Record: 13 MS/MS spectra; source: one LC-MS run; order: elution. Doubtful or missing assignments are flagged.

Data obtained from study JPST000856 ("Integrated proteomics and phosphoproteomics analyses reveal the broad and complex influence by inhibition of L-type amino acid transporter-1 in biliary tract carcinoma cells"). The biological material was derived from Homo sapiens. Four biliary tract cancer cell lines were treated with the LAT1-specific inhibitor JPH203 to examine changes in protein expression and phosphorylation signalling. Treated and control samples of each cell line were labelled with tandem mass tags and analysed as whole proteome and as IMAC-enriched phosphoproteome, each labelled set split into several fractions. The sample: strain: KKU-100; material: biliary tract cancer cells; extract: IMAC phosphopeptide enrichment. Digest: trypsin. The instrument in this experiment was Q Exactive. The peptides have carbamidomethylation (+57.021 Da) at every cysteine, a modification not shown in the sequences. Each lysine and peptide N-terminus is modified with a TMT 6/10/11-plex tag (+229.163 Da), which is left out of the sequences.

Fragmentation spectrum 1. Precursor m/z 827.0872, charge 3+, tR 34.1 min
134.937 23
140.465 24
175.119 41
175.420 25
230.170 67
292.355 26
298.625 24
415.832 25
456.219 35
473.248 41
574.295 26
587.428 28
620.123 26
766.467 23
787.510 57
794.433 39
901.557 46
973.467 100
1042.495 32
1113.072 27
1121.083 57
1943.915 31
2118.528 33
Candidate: KAENPSPRS[Phospho]PSSQTPNSR with an M+1 precursor
Confidence: leaning, 65%
Not ruled out: KAENPS[Phospho]PRSPSSQTPNSR with an M+1 precursor, doubtful, 20%
The peaks do not settle the modification site.
Peak labels for the first candidate:
175.119 → y1
473.248 → y4
574.295 → y5
973.467 → y9
587.428 → b1
787.510 → b3
901.557 → b4
456.219 → y4-NH3
1042.495 → y10-H3PO4
230.170 → tag ion

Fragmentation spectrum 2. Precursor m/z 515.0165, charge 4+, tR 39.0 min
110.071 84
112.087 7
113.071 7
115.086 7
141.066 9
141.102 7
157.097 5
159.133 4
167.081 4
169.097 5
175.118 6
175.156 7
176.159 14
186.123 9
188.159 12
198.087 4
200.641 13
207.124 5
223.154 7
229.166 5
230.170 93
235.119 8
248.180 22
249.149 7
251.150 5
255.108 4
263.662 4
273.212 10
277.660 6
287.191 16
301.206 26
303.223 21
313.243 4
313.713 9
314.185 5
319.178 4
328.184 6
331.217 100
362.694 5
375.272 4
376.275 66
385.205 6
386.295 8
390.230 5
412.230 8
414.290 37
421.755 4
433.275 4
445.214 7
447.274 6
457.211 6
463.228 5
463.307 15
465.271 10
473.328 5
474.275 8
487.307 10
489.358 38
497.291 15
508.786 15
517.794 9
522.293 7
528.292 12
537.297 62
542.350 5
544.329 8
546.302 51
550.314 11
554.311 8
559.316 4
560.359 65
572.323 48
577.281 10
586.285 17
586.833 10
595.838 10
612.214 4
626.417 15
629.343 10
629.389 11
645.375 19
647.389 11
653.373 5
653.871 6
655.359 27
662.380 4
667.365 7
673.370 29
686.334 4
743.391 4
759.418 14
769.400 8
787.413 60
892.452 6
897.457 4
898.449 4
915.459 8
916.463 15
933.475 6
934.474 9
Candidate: TPSGTNVGSSGRS[Phospho]PSK
Confidence: leaning, 65%
Not ruled out: TPSGTNVGS[Phospho]SGRSPSK, doubtful, 20%; TPSGTNVGSS[Phospho]GRSPSK, doubtful, 10%
The peaks do not settle the modification site.
Peak labels for the first candidate:
376.275 → y1
463.307 → y2
560.359 → y3
586.285 → y9^2
331.217 → b1
572.323 → b4
673.370 → b5
787.413 → b6
223.154 → y2-H2O^2
542.350 → y3-H2O
421.755 → y6-H3PO4^2
465.271 → y7-H3PO4^2
508.786 → y8-H3PO4^2
537.297 → y9-H3PO4^2
577.281 → y9-H2O^2
586.833 → y10-H3PO4^2
497.291 → b3-H2O
554.311 → b4-H2O
655.359 → b5-H2O
769.400 → b6-H2O
303.223 → a1
487.307 → a3
544.329 → a4
645.375 → a5
759.418 → a6
157.097 → int VG
112.087 → imm R-NH3
230.170 → tag ion

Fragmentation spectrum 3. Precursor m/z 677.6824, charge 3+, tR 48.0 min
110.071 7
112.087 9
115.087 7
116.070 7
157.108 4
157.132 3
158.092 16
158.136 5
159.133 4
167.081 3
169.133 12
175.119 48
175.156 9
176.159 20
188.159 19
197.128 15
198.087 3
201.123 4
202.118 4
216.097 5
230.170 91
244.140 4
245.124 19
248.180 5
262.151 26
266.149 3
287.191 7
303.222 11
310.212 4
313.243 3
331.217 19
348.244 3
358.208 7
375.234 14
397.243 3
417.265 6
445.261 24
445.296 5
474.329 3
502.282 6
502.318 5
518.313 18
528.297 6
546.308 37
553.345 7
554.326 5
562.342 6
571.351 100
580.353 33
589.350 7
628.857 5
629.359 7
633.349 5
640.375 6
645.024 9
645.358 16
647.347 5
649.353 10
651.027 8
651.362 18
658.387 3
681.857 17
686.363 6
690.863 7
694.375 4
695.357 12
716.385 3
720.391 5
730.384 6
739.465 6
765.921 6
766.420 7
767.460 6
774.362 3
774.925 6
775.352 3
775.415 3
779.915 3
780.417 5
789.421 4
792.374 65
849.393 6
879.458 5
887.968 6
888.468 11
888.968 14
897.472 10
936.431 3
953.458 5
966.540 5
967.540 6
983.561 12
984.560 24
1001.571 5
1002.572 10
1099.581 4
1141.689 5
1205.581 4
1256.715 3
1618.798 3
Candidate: TNTMN[Deamidated]GS[Phospho]KSPVISR
Confidence: fairly confident, 90%
Not ruled out: none close
Peak labels:
175.119 → y1
262.151 → y2
375.234 → y3
571.351 → y5
658.387 → y6
331.217 → b1
445.261 → b2
546.308 → b3
792.374 → b5
849.393 → b6
157.108 → y1-H2O
158.092 → y1-NH3
244.140 → y2-H2O
245.124 → y2-NH3
358.208 → y3-NH3
553.345 → y5-H2O
554.326 → y5-NH3
640.375 → y6-H2O
1141.689 → y9-H3PO4
1256.715 → y10-H3PO4
628.857 → y10-H3PO4^2
694.375 → y11-H3PO4^2
528.297 → b3-H2O
774.362 → b5-H2O
775.352 → b5-NH3
681.857 → b9-H3PO4^2
730.384 → b10-H3PO4^2
779.915 → b11-H3PO4^2
303.222 → a1
417.265 → a2
518.313 → a3
645.024 → parent-H3PO4^3
169.133 → int PV-CO
197.128 → int PV
198.087 → int NT-H2O
201.123 → int IS
216.097 → int NT
310.212 → int PVI
397.243 → int SPVI
445.296 → int KS
112.087 → imm R-NH3
230.170 → tag ion
629.359 → y10-H3PO4^2 M+1
645.358 → parent-H3PO4^3 M+1
780.417 → b11-H3PO4^2 M+1

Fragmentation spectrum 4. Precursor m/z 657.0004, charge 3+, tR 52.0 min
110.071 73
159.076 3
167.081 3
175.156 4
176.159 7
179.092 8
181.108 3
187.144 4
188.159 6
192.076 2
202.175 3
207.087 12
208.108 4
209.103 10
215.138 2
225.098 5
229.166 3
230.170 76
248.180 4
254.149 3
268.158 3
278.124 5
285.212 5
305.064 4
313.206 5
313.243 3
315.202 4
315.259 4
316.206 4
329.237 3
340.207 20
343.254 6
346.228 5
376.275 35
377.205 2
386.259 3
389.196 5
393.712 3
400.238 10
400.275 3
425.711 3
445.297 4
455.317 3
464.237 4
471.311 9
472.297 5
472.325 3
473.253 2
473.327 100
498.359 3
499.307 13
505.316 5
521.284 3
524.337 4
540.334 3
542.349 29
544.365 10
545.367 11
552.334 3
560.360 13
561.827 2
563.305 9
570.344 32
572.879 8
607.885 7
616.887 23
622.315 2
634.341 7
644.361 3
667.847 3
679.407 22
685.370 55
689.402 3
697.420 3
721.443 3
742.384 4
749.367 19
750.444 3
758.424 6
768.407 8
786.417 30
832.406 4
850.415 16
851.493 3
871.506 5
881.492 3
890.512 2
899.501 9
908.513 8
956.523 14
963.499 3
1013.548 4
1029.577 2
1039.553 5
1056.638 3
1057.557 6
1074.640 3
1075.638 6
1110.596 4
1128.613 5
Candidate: M[Oxidation]SVADTLGTAHS[Phospho]PK
Confidence: confident, 99%
Not ruled out: none close
Peak labels:
376.275 → y1
473.327 → y2
389.196 → y4^2
377.205 → b1
464.237 → b2
563.305 → b3
634.341 → b4
749.367 → b5
850.415 → b6
963.499 → b7
455.317 → y2-H2O
542.349 → y3-H3PO4
622.315 → y3-H2O
679.407 → y4-H3PO4
340.207 → y4-H3PO4^2
750.444 → y5-H3PO4
851.493 → y6-H3PO4
908.513 → y7-H3PO4
561.827 → y9-H3PO4^2
400.238 → b2-CH4SO
499.307 → b3-CH4SO
570.344 → b4-CH4SO
685.370 → b5-CH4SO
786.417 → b6-CH4SO
832.406 → b6-H2O
899.501 → b7-CH4SO
956.523 → b8-CH4SO
1128.613 → b10-CH4SO
110.071 → imm H
230.170 → tag ion

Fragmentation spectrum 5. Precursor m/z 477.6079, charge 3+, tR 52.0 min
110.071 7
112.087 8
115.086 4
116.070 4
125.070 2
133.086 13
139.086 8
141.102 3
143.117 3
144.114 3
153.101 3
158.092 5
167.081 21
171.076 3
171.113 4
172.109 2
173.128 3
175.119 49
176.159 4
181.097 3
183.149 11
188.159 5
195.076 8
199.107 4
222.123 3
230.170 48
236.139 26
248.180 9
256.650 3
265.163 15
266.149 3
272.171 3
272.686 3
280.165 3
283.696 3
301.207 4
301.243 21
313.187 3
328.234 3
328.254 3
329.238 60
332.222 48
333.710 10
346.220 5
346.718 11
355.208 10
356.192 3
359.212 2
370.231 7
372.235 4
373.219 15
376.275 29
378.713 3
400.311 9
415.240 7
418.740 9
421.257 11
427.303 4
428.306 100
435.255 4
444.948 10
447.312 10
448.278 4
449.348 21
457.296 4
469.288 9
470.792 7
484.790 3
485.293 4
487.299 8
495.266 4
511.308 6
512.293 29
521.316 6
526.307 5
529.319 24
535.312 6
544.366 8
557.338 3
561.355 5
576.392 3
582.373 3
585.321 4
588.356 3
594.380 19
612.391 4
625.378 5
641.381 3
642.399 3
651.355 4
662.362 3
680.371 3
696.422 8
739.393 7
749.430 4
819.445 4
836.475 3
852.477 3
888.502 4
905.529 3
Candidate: VVPS[Phospho]PLPTRR
Confidence: confident, 99%
Not ruled out: none close
Peak labels:
175.119 → y1
529.319 → y4
265.163 → y4^2
642.399 → y5
370.231 → y6^2
329.238 → b1
428.306 → b2
158.092 → y1-NH3
415.240 → y3-NH3
511.308 → y4-H2O
512.293 → y4-NH3
256.650 → y4-NH3^2
625.378 → y5-NH3
905.529 → y8-H3PO4
594.380 → b4-H3PO4
301.243 → a1
400.311 → a2
444.948 → parent-H3PO4^3
355.208 → int PTR
112.087 → imm R-NH3
230.170 → tag ion

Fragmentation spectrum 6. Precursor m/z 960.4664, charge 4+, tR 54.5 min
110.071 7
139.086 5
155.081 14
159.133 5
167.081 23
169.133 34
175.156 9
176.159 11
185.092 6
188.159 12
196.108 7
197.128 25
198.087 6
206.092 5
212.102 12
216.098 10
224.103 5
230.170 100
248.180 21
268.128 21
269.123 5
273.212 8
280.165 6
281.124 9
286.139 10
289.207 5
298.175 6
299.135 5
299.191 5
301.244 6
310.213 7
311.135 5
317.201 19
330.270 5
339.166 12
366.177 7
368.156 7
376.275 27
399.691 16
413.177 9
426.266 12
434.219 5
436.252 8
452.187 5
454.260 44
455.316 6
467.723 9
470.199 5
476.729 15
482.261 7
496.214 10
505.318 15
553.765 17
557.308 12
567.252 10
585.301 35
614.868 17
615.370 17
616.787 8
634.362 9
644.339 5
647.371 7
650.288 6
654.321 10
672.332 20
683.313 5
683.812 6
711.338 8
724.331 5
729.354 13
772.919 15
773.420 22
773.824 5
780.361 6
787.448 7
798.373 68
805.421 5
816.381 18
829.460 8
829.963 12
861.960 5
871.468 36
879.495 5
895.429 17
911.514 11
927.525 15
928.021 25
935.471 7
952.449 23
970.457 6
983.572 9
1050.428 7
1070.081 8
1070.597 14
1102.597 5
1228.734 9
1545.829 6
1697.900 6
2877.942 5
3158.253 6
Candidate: SHMSGS[Phospho]PGPGGSNTAPSTPVIGGSDKPGM[Oxidation]EEK with an M+2 precursor
Confidence: fairly confident, 85%
Not ruled out: none close
Peak labels:
376.275 → y1
505.318 → y2
634.362 → y3
935.471 → y6
317.201 → b1
454.260 → b2
585.301 → b3
672.332 → b4
729.354 → b5
1050.428 → b8
871.468 → y6-CH4SO
1228.734 → y7-CH4SO
436.252 → b2-H2O
654.321 → b4-H2O
711.338 → b5-H2O
798.373 → b6-H3PO4
399.691 → b6-H3PO4^2
895.429 → b7-H3PO4
952.449 → b8-H3PO4
476.729 → b8-H3PO4^2
553.765 → b10-H3PO4^2
289.207 → a1
426.266 → a2
557.308 → a3
644.339 → a4
212.102 → int GPG
268.128 → int PST-H2O
269.123 → int GPGG
280.165 → int TPV-H2O
286.139 → int PST
298.175 → int TPV
299.135 → int PGGS
310.213 → int PVI
366.177 → int PGPGG
413.177 → int PGGSN
482.261 → int PSTPV
110.071 → imm H
230.170 → tag ion

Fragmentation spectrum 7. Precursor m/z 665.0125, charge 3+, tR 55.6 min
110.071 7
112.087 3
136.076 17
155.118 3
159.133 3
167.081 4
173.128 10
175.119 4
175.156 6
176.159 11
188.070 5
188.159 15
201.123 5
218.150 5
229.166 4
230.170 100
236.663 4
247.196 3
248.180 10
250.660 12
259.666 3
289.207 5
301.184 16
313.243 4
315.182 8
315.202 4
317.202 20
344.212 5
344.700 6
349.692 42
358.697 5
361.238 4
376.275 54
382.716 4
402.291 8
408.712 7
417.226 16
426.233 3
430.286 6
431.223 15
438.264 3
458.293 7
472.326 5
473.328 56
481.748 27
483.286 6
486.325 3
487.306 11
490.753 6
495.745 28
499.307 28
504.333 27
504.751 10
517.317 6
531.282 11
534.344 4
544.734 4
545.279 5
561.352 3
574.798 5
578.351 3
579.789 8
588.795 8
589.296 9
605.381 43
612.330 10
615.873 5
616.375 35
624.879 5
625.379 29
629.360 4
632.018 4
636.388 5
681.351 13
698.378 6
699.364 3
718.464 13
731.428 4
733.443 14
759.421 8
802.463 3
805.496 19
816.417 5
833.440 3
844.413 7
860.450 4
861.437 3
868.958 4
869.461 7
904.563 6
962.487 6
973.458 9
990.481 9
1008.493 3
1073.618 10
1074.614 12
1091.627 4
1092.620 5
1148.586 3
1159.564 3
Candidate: NRES[Phospho]YEVSLTQK with an M+1 precursor
Confidence: confident, 99%
Not ruled out: none close
Peak labels:
376.275 → y1
504.333 → y2
605.381 → y3
718.464 → y4
805.496 → y5
904.563 → y6
344.212 → b1
250.660 → b2^2
629.360 → b3
315.182 → b3^2
544.734 → b6^2
486.325 → y2-H2O
487.306 → y2-NH3
483.286 → b2-NH3
612.330 → b3-NH3
698.378 → b4-H3PO4
349.692 → b4-H3PO4^2
861.437 → b5-H3PO4
431.223 → b5-H3PO4^2
990.481 → b6-H3PO4
495.745 → b6-H3PO4^2
545.279 → b7-H3PO4^2
588.795 → b8-H3PO4^2
632.018 → parent-H3PO4^3
112.087 → imm R-NH3
136.076 → imm Y
230.170 → tag ion
589.296 → b8-H3PO4^2 M+1

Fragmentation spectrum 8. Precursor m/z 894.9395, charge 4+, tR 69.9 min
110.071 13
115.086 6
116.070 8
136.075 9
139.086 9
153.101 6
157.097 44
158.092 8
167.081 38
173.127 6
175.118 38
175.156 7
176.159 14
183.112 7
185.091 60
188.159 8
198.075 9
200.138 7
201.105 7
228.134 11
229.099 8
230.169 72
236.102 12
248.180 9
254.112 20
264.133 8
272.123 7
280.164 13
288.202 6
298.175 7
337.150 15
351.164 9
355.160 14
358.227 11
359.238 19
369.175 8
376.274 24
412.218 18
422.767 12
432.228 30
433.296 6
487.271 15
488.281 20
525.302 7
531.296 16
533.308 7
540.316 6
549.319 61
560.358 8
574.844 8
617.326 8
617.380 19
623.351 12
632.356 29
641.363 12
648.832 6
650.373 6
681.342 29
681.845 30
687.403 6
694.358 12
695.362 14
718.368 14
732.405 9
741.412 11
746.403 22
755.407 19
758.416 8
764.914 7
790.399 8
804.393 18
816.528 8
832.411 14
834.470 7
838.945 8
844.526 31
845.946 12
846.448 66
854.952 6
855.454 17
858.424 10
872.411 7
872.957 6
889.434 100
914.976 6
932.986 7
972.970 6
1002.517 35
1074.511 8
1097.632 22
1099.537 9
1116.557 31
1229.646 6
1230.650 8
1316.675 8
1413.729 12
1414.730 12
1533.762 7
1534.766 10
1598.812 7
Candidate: QEKPSS[Phospho]PSPMPSSTPSPSLNLGNTEEAIR
Confidence: leaning, 70%
Not ruled out: QEKPS[Phospho]SPSPMPSSTPSPSLNLGNTEEAIR, doubtful, 25%
The peaks do not settle the modification site.
Peak labels for the first candidate:
175.118 → y1
288.202 → y2
359.238 → y3
488.281 → y4
617.326 → y5
718.368 → y6
832.411 → y7
889.434 → y8
1002.517 → y9
1116.557 → y10
1229.646 → y11
1316.675 → y12
1413.729 → y13
1099.537 → y21^2
358.227 → b1
487.271 → b2
844.526 → b3
422.767 → b3^2
804.393 → b10^2
158.092 → y1-NH3
872.411 → y8-NH3
790.399 → y15-H2O^2
1097.632 → b6-H3PO4
549.319 → b6-H3PO4^2
641.363 → b8-H3PO4^2
681.342 → b8-H2O^2
755.407 → b10-H3PO4^2
816.528 → a3
254.112 → int PSS-H2O
272.123 → int PSS
280.164 → int PSL-H2O
298.175 → int PSL
369.175 → int PSPS
412.218 → int PSLN
525.302 → int PSLNL
230.169 → tag ion
681.845 → b8-H2O^2 M+1
1230.650 → y11 M+1
1414.730 → y13 M+1

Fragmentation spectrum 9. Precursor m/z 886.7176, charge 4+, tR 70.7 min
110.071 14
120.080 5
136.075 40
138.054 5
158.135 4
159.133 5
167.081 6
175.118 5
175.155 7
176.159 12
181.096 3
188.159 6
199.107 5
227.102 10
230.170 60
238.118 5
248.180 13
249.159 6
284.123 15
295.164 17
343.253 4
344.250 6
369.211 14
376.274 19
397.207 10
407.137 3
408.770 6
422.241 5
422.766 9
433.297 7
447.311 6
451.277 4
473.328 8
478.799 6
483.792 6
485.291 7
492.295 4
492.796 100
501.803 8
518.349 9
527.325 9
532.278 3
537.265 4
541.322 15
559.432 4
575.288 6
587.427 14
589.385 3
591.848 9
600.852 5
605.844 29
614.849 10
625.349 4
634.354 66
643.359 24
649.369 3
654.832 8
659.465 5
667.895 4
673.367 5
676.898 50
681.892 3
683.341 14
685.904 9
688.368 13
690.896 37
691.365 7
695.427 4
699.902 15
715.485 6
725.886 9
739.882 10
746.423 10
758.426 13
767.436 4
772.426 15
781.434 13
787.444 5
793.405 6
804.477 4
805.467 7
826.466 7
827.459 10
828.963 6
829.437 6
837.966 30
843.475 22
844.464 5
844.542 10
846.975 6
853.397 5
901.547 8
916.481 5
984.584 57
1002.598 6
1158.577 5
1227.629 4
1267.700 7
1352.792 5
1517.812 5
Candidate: EESLVEELS[Phospho]PAS[Phospho]EKKPVPPSEGK with an M+1 precursor
Confidence: fairly confident, 90%
Not ruled out: none close
Peak labels:
376.274 → y1
433.297 → y2
649.369 → y4
746.423 → y5
843.475 → y6
422.241 → y6^2
575.288 → b3
688.368 → b4
787.444 → b5
916.481 → b6
1227.629 → b9-H3PO4
230.170 → tag ion

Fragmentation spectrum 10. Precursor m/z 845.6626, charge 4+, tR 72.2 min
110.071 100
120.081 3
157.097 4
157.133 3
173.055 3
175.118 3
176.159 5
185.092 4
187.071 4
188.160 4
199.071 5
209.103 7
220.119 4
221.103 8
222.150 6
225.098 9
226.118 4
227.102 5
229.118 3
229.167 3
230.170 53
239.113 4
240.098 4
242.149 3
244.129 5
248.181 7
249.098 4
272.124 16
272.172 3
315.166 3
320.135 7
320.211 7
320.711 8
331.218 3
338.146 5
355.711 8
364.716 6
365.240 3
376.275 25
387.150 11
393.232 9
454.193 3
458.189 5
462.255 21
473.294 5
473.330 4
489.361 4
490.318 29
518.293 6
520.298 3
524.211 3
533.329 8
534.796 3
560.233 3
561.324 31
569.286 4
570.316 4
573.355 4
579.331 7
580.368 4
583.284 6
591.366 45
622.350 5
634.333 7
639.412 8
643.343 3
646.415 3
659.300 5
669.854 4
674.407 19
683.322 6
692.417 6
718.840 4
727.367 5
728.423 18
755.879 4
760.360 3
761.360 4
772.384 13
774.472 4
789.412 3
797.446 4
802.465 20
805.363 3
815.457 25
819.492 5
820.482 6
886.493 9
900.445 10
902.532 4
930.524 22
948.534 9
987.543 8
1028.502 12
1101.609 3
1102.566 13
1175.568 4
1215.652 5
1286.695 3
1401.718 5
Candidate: YS[Phospho]VLQQHAEAN[Deamidated]GVDGVDALDTASHTNK
Confidence: fairly confident, 90%
Not ruled out: none close
Peak labels:
376.275 → y1
490.318 → y2
591.366 → y3
728.423 → y4
364.716 → y4^2
815.457 → y5
886.493 → y6
987.543 → y7
1102.566 → y8
1215.652 → y9
1286.695 → y10
1401.718 → y11
393.232 → b1
560.233 → b2
659.300 → b3
772.384 → b4
900.445 → b5
1028.502 → b6
583.284 → b7^2
683.322 → b9^2
718.840 → b10^2
473.294 → y2-NH3
573.355 → y3-H2O
355.711 → y4-H2O^2
797.446 → y5-H2O
462.255 → b2-H3PO4
561.324 → b3-H3PO4
674.407 → b4-H3PO4
802.465 → b5-H3PO4
930.524 → b6-H3PO4
634.333 → b9-H3PO4^2
669.854 → b10-H3PO4^2
727.367 → b11-H3PO4^2
755.879 → b12-H3PO4^2
365.240 → a1
157.097 → int GV
173.055 → int N[Deamidated]G
187.071 → int AN[Deamidated]
209.103 → int HA
221.103 → int HT-H2O
225.098 → int SH
229.118 → int LD
239.113 → int HT
242.149 → int LQ
272.124 → int AEA
320.135 → int HAE-H2O
338.146 → int HAE
387.150 → int AEAN[Deamidated]
110.071 → imm H
230.170 → tag ion

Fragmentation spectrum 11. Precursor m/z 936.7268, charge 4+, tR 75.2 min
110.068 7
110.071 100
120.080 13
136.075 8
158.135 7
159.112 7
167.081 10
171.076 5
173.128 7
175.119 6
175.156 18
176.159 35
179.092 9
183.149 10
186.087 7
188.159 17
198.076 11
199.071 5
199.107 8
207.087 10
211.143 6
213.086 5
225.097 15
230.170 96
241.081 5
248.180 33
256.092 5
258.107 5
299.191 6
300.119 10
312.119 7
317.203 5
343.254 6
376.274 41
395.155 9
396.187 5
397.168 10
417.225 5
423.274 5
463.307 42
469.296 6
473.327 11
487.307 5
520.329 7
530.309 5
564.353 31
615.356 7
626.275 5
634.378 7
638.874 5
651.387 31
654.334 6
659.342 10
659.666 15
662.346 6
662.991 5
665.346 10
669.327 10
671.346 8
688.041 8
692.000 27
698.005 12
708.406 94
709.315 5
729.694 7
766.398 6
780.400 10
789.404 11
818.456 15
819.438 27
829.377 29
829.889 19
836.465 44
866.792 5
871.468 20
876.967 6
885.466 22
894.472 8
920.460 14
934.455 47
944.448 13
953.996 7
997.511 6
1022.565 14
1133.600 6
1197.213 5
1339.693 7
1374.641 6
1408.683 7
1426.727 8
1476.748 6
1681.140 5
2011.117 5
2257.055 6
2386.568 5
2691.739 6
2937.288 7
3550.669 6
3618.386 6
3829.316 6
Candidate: S[Phospho]TQTAEDKEEPLHSIISSTESVQGSTSK
Confidence: leaning, 75%
Not ruled out: ST[Phospho]QTAEDKEEPLHSIISSTESVQGSTSK, doubtful, 20%
The peaks do not settle the modification site.
Peak labels for the first candidate:
376.274 → y1
463.307 → y2
564.353 → y3
651.387 → y4
708.406 → y5
836.465 → y6
1022.565 → y8
1339.693 → y11
1426.727 → y12
397.168 → b1
626.275 → b3
934.455 → b12^2
698.005 → b14^3
818.456 → y6-H2O
819.438 → y6-NH3
1133.600 → y9-H2O
709.315 → b4-H2O
944.448 → b7-H3PO4
780.400 → b10-H3PO4^2
885.466 → b12-H3PO4^2
953.996 → b13-H3PO4^2
997.511 → b14-H3PO4^2
183.149 → int PL-CO
186.087 → int QG
207.087 → int HS-H2O
211.143 → int PL
225.097 → int HS
469.296 → int KE-H2O
487.307 → int KE
110.071 → imm H
230.170 → tag ion

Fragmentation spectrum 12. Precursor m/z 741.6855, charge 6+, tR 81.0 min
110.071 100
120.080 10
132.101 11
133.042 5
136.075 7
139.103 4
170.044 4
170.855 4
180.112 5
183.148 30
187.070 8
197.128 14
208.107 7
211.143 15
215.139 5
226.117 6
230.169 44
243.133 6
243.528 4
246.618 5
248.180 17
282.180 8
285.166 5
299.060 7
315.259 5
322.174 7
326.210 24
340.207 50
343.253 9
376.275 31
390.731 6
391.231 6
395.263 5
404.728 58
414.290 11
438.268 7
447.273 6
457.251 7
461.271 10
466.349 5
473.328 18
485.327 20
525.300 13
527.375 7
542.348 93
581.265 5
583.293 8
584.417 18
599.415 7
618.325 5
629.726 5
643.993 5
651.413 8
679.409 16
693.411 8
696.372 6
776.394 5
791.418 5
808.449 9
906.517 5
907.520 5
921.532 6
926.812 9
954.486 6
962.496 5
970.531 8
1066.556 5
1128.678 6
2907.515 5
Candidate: no reliable match

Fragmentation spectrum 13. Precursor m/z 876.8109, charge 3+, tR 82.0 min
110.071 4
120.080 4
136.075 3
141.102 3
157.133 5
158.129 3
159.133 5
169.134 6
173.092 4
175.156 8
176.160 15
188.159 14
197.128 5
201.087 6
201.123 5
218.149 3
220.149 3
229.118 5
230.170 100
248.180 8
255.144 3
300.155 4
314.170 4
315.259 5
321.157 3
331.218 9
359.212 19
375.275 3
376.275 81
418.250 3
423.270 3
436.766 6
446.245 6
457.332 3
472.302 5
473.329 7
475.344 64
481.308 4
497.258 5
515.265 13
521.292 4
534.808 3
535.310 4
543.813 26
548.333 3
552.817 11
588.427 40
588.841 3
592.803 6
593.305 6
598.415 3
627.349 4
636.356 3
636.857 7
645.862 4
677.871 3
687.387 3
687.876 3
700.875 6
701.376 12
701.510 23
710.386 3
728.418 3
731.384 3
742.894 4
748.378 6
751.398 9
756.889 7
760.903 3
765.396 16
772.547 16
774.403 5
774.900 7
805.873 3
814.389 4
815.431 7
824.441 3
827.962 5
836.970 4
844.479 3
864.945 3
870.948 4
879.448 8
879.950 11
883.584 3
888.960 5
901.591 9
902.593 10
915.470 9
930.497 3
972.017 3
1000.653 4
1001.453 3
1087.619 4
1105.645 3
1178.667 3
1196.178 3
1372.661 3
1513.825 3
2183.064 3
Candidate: ESS[Phospho]KVDANEEVEALIVK with an M+1 precursor
Confidence: fairly confident, 95%
Not ruled out: none close
Peak labels:
376.275 → y1
475.344 → y2
588.427 → y3
701.510 → y4
772.547 → y5
901.591 → y6
1000.653 → y7
359.212 → b1
446.245 → b2
592.803 → b6^2
814.389 → b10^2
457.332 → y2-H2O
883.584 → y6-H2O
515.265 → b3-H3PO4
436.766 → b4-H3PO4^2
543.813 → b6-H3PO4^2
636.356 → b8-H3PO4^2
700.875 → b9-H3PO4^2
765.396 → b10-H3PO4^2
805.873 → b10-NH3^2
879.448 → b12-H3PO4^2
331.218 → a1
418.250 → a2
173.092 → int EA-CO
201.087 → int EA
201.123 → int EV-CO
229.118 → int EV
300.155 → int VEA
314.170 → int EAL
230.170 → tag ion
593.305 → b6^2 M+1
636.857 → b8-H3PO4^2 M+1
701.376 → b9-H3PO4^2 M+1
879.950 → b12-H3PO4^2 M+1
902.593 → y6 M+1